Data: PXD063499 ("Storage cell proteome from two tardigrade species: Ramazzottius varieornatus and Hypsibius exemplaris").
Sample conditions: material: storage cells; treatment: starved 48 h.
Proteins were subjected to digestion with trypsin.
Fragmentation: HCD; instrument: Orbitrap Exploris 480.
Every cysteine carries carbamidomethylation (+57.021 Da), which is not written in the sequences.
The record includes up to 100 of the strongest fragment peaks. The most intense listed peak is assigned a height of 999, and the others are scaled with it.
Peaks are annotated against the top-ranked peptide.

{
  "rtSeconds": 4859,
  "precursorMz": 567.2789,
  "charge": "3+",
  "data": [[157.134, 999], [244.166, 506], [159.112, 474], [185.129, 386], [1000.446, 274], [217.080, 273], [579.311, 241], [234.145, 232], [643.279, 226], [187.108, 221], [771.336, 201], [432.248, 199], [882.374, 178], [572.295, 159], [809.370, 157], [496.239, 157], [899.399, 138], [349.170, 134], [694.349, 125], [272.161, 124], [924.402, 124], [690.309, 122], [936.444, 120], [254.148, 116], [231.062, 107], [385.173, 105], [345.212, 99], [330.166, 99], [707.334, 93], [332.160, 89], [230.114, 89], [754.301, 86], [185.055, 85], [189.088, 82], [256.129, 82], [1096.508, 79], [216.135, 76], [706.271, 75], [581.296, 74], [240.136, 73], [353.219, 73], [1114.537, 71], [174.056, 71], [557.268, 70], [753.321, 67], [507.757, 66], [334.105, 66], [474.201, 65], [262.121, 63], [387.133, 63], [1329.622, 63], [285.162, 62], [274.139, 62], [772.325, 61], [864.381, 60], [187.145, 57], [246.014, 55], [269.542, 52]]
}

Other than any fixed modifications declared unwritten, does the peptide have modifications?
Yes, it is modified: oxidation on M11.

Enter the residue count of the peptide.
15 residues.

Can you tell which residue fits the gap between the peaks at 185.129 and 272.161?
They sit 87.032 apart, and that matches serine (S) (residue mass 87.032).

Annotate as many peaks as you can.
y2 +SK 234.145; y3 +D 349.170; y4 +F 496.239; y5 +M(ox) 643.279; y6 +Q 771.336; y7 +Q 899.399; y8 +T 1000.446; y9^2 +L 557.268; y11 +SE 1329.622; b2 +AL 185.129; b3 +S 272.161; y2-H2O 216.135; y6-CH4SO 707.334; y6-H2O 753.321; y6-NH3 754.301; y7-NH3 882.374; y8-CH4SO 936.444; y9-NH3 1096.508; b3-H2O 254.148; b4-H2O 353.219; a2 157.134; a3 244.166; internal-SV-CO 159.112; internal-SV 187.108; internal-TQ 230.114; internal-SVS-H2O 256.129; internal-SVS 274.139; internal-SEL 330.166

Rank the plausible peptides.
ALSVSELTQQM(ox)FDSK, 99%

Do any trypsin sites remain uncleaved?
No missed cleavages.

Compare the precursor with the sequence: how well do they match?
The error is +0.8 ppm relative to the theoretical m/z of 567.2784.

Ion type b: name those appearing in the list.
b2 and b3.